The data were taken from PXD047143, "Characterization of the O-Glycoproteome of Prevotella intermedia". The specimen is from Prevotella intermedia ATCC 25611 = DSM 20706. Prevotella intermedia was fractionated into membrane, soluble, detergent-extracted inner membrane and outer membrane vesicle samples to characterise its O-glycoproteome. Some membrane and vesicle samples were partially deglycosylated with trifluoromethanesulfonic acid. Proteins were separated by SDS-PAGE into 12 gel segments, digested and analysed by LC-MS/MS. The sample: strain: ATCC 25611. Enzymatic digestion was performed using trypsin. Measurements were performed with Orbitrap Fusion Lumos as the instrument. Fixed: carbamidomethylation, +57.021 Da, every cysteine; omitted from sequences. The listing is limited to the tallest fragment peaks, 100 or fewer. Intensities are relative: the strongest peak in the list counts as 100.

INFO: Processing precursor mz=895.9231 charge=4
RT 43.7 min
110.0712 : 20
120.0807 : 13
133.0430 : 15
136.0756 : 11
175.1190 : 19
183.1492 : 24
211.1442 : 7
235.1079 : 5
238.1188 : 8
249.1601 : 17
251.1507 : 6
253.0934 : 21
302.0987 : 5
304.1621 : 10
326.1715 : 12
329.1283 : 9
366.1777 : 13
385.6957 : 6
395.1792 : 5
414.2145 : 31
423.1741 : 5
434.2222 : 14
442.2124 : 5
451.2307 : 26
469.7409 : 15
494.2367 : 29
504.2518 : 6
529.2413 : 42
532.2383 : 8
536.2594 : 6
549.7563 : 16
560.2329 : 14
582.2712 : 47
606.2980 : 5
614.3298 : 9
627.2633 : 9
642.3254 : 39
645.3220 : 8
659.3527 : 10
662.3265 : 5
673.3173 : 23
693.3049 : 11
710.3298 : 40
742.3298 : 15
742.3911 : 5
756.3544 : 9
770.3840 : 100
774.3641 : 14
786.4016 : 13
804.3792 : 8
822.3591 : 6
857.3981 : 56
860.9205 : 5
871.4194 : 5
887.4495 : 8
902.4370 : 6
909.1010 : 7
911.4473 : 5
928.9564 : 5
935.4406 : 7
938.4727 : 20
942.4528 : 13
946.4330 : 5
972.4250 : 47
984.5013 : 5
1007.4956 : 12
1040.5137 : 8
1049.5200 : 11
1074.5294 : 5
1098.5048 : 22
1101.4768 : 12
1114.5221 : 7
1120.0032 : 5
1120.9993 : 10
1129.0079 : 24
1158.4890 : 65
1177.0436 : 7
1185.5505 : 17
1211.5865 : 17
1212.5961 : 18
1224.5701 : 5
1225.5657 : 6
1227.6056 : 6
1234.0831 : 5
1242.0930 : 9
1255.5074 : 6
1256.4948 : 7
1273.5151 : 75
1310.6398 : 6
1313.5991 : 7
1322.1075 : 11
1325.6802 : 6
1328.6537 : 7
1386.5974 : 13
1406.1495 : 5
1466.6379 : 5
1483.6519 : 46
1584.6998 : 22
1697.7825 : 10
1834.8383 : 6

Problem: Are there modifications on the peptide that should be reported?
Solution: No, none.

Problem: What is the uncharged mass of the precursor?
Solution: Result 3579.663 Da; calc: (m/z − 1.00728) × 4.

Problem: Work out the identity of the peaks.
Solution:
- 175.1190: y_1 +R
- 304.1621: y_2 +E
- 451.2307: y_3 +F
- 582.2712: y_4 +M
- 710.3298: y_5 +Q
- 857.3981: y_6 +F
- 972.4250: y_7 +D
- 1101.4768: y_8 +E
- 1158.4890: y_9 +G
- 1273.5151: y_10 +D
- 1386.5974: y_11 +I
- 1483.6519: y_12 +P
- 742.3298: y_12 2+
- 1584.6998: y_13 +T
- 1697.7825: y_14 +I
- 1834.8383: y_15 +H
- 1129.0079: y_19 2+
- 1185.5505: y_20 2+ +I
- 1242.0930: y_21 2+ +L
- 1322.1075: y_22 2+ +C
- 1406.1495: y_24 2+ +PA
- 414.2145: b_3 +YIH
- 529.2413: b_4 +D
- 642.3254: b_5 +I
- 770.3840: b_6 +Q
- 385.6957: b_6 2+
- 434.2222: b_7 2+ +P
- 938.4727: b_8 +A
- 469.7409: b_8 2+
- 1098.5048: b_9 +C
- 549.7563: b_9 2+
- 1211.5865: b_10 +L
- 606.2980: b_10 2+
- 942.4528: b_16 2+
- 1049.5200: b_18 2+ +IT
- 693.3049: y_5-NH3
- 1255.5074: y_10-H2O
- 1256.4948: y_10-NH3
- 1466.6379: y_12-NH3
- 1120.0032: y_19-H2O 2+
- 1177.0436: y_20-NH3 2+
- 1313.5991: y_22-NH3 2+
- 1040.5137: b_18-H2O 2+
- 249.1601: a_2
- 614.3298: a_5
- 742.3911: a_6
- 183.1492: PI-CO internal
- 211.1442: PI internal
- 251.1507: IH internal
- 253.0934: HD internal
- 302.0987: DGE internal
- 326.1715: PID internal
- 329.1283: PAC internal
- 366.1777: IHD internal
- 423.1741: GNNH internal
- 442.2124: PACL internal
- 494.2367: HDIQ internal
- 627.2633: PIDGED internal
- 110.0712: imm. H
- 120.0807: imm. F
- 133.0430: imm. C(cam)
- 136.0756: imm. Y
- 1212.5961: b_10 isotope

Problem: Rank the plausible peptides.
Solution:
#1 YIHDIQPACLIGNNHHITPIDGEDFQMFER (confidence 0.99)

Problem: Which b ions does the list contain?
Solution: b3, b4, b5, b6, b7, b8, b9, b10, b16 and b18.

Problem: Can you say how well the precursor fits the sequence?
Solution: Using the theoretical m/z of 895.9239, one obtains an error of -0.9 ppm.

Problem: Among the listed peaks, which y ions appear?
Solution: y1, y2, y3, y4, y5, y6, y7, y8, y9, y10, y11, y12, y13, y14, y15, y19, y20, y21, y22 and y24.